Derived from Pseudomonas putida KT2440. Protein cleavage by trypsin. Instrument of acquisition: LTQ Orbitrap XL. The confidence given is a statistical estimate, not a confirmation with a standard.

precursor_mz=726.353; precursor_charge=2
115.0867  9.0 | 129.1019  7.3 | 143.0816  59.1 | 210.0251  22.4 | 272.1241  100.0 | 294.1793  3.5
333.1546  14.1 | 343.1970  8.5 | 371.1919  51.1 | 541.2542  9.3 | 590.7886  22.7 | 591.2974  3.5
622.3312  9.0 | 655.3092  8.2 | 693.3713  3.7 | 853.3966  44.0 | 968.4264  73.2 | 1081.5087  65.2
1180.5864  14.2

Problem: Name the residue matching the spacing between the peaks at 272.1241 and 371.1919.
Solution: They sit 99.0678 apart, and that matches valine (V) (residue mass 99.0684).

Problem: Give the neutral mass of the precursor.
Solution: Taking the proton mass 1.00728 off the m/z and then multiplying by 2 gives 1450.691 Da.

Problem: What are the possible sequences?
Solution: AAEVIDC[+57.0215]ATMSRK
Certainty: confident

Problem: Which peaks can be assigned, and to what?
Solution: 272.12 [b3] | 968.43 [y8] | 1081.51 [y9] | 143.08 [b2] | 371.19 [b4] | 853.40 [y7] | 590.79 [y10^2] | 1180.59 [y10] | 541.25 [y9^2] | 622.33 [y5] | 115.09 [a2] | 343.20 [a4] | 655.31 [y11^2] | 129.10 [y1-H2O] | 693.37 [y6]

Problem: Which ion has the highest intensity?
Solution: At m/z 272.1241: b3, corresponding to the first 3 residues (AAE), charge 1+.

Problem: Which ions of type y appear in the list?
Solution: y5, y6, y7, y8, y9, y10 and y11.